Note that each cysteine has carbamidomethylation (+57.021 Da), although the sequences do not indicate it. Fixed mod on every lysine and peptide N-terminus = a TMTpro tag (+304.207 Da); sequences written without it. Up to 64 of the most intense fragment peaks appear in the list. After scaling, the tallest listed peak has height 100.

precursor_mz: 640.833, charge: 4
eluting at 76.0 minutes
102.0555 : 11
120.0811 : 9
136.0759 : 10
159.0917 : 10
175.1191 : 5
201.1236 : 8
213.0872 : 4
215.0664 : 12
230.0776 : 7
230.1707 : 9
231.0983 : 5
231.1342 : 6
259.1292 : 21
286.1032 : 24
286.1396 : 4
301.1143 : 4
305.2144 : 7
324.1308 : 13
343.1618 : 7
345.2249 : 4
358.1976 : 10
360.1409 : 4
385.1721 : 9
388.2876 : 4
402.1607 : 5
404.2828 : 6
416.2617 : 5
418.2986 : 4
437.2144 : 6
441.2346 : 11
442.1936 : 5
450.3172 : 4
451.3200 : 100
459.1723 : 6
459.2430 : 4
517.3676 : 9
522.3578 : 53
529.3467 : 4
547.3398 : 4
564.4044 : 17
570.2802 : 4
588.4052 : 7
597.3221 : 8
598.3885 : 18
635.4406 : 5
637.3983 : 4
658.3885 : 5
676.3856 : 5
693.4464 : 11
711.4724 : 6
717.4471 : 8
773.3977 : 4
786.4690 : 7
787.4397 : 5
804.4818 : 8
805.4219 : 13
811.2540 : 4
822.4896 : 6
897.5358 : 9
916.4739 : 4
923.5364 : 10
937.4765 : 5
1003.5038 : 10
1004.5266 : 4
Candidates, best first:
#1 IEEELGDQAVYAGEDWK (confidence 0.90)
PTMs: only the fixed ones; Molecular formula: C102[13C]14H176N22[15N]4O38; Matched intensity: 30%; Backbone bonds with an ion: 7 of 16; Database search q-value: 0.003; Neutral mass: 2559.303 Da; Stretches of unproven order: L5-G13, E14-D15
Peak assignments:
| m/z | ion |
|---|---|
| 102.0555 | immonium E |
| 136.0759 | immonium Y |
| 159.0917 | immonium W |
| 286.1396 | internal-LGD |
| 301.1143 | internal-GDQ |
| 305.2144 | cleaved tag |
| 418.2986 | b1 |
| 441.2346 | y4 2+ |
| 451.3200 | y1 |
| 547.3398 | b2 |
| 637.3983 | y2 |
| 676.3856 | b3 |
| 805.4219 | b4 |

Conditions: This one is from Arabidopsis thaliana. Proteins were cut into peptides with trypsin. These are HCD spectra acquired on Q Exactive HF.